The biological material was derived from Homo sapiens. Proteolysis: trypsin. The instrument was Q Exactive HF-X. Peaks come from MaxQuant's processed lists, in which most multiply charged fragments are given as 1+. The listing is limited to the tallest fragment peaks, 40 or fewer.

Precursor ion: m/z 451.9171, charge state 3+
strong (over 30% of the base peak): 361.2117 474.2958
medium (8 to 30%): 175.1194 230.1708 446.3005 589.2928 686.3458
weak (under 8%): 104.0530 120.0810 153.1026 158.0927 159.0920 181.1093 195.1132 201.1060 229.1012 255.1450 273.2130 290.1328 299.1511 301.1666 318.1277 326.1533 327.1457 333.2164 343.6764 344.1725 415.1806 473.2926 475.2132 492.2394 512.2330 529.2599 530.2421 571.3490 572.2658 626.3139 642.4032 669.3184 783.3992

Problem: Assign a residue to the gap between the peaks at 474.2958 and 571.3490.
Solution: The peaks are 97.0532 apart, matching proline (P) with residue mass 97.0528.

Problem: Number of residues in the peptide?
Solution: 9 residues.

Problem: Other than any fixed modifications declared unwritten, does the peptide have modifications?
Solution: Yes; a TMT 6/10/11-plex tag on the N-terminus.

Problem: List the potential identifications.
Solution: [TMT6plex]-MLPPPPMWR
ID confidence: confident

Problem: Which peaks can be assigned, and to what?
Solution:
immonium M	104.0530
y1-NH3	158.0927
immonium W	159.0920
y1	175.1194
int(PP)	195.1132
int(PM-CO)	201.1060
int(PM)	229.1012
tag ion	230.1708
int(MW-CO)	290.1328
int(MW)	318.1277
int(PPM)	326.1533
a1	333.2164
y5++	343.6764
y2-NH3	344.1725
b1	361.2117
int(PMW)	415.1806
a2	446.3005
b2	474.2958
y3-NH3	475.2132
y3	492.2394
int(PPMW)	512.2330
b3	571.3490
y4-NH3	572.2658
y4	589.2928
y5-NH3	669.3184
y5	686.3458
y6	783.3992